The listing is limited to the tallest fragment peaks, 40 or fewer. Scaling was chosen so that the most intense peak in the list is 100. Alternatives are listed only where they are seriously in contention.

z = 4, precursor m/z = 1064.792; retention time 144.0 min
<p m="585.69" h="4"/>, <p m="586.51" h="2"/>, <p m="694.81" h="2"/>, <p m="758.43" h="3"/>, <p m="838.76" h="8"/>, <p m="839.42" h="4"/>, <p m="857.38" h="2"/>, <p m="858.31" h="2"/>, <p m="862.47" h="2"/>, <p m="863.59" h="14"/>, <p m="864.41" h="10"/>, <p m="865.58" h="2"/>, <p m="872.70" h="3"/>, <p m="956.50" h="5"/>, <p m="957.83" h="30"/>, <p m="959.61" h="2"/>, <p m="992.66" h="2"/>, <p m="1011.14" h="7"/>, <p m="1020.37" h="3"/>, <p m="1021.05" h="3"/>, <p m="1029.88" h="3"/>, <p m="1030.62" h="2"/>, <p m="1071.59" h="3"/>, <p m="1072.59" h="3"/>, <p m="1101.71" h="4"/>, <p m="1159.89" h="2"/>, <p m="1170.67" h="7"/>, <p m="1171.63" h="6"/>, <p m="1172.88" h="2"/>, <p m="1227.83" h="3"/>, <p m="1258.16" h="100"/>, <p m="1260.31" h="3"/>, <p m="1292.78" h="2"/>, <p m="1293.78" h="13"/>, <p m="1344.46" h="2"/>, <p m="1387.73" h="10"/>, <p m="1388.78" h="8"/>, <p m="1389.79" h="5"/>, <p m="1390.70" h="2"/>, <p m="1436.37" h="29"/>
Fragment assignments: 758.43: b5, 839.42: b6-18, 863.59: b15-18^2+, 956.50: b7, 1071.59: b8, 1101.71: y17^2+, 1170.67: b9, 1227.83: b10, 1387.73: b11, 1388.78: b11 M+1
What it could be:
1) [TMT6plex]-QDGIDVVDVGC[Carbamidomethyl]PSTAPVDYPVIAQQTC[Carbamidomethyl]AELLDHSK[TMT6plex], probability 90%
Mods: a TMT 6/10/11-plex tag on the N-terminus, carbamidomethylation on C11, carbamidomethylation on C27 and a TMT 6/10/11-plex tag on K35; Molecular formula: C178[13C]8H297N45[15N]2O62S2; Cleavages seen: 7 of 34; Protein: Ribose 5-phosphate isomerase B (PAPYR_7787, A0ABQ8UER4); Location: 26-60; Protein's organism: Paratrimastix pyriformis; Order not shown by the fragments: Q1-D5, P12-D18, Y19-K35

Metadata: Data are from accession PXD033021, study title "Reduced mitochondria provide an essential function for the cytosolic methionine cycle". Material from Paratrimastix pyriformis was analysed. Sample details: material: cells; tmt channels: differential centrifugation subcellular fractions (LOPIT). The protease used was trypsin. Fragment spectra were generated by CID and measured on Orbitrap Fusion. Low-resolution MS/MS; allow 0.5 m/z on fragment masses.